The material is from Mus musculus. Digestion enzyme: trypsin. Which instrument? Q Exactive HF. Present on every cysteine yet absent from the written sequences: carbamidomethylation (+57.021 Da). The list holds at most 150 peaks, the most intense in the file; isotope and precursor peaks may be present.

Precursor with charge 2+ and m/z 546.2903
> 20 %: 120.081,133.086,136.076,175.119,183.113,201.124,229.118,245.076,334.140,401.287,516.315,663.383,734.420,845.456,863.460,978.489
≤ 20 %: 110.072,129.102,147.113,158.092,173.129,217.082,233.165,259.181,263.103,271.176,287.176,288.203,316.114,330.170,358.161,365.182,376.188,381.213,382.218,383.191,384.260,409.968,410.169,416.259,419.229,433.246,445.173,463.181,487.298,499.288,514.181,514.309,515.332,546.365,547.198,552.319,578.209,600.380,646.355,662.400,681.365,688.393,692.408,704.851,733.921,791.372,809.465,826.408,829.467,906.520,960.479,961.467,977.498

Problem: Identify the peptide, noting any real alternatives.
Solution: IN(+0.98)EAFDLLR
Conf.: 0.99
Not ruled out: -

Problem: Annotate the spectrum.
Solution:
- 175.119: y1
- 288.203: y2
- 401.287: y3
- 516.315: y4
- 663.383: y5
- 734.420: y6
- 863.460: y7
- 978.489: y8
- 229.118: b2
- 358.161: b3
- 158.092: y1-NH3
- 271.176: y2-NH3
- 384.260: y3-NH3
- 499.288: y4-NH3
- 646.355: y5-NH3
- 845.456: y7-H2O
- 960.479: y8-H2O
- 961.467: y8-NH3
- 201.124: a2
- 330.170: a3
- 217.082: internal N(+0.98)E-CO
- 245.076: internal N(+0.98)E
- 263.103: internal FD
- 316.114: internal N(+0.98)EA
- 334.140: internal AFD
- 376.188: internal FDL
- 463.181: internal N(+0.98)EAF
- 120.081: Imm-F

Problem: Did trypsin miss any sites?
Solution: None present.